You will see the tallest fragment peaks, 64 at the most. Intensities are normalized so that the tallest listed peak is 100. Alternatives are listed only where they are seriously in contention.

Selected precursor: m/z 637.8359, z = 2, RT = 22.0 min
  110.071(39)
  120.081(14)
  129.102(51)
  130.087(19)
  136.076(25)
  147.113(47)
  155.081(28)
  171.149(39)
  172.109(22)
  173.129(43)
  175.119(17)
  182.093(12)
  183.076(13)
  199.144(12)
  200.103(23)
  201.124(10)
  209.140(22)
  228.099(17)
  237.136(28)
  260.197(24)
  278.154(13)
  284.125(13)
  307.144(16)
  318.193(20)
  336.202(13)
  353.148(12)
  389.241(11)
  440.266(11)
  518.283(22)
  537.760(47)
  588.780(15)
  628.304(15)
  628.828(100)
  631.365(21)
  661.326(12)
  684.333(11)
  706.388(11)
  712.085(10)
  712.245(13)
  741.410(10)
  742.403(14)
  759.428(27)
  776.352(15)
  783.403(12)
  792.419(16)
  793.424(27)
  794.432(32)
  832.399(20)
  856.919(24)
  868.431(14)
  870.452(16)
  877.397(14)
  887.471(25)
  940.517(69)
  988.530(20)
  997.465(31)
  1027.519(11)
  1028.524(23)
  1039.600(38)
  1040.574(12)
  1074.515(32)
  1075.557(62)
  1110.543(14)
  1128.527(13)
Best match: QASTQQIEELK (almost certain, 99%)
Modified residues: none
Chemical formula: C53H91N15O21
Mass error: +4.6 ppm
Explained intensity: 38%
Backbone bonds with an ion: 8 of 10
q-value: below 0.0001
Source protein: Myosin-8 (Myh8, P13542)
Protein positions: 1309-1319
Precursor neutral mass: 1273.657 Da
Explained peaks: {"147.113": "y(1)+", "260.197": "y(2)+", "389.241": "y(3)+", "518.283": "y(4)+", "631.365": "y(5)+", "759.428": "y(6)+", "988.530": "y(8)+", "1075.557": "y(9)+", "200.103": "b(2)+", "129.102": "y(1)-H2O+", "130.087": "y(1)-NH3+", "741.410": "y(6)-H2O+", "742.403": "y(6)-NH3+", "870.452": "y(7)-NH3+", "182.093": "b(2)-H2O+", "183.076": "b(2)-NH3+", "997.465": "b(9)-H2O+", "1110.543": "b(10)-H2O+", "172.109": "a(2)+", "628.828": "precursor-H2O++"}

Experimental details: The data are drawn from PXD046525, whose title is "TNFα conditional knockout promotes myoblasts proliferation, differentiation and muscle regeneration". Organism(s): Mus musculus. Peptides were produced with trypsin as the protease. Peptides were fragmented with HCD and the spectra were recorded on Orbitrap Exploris 480.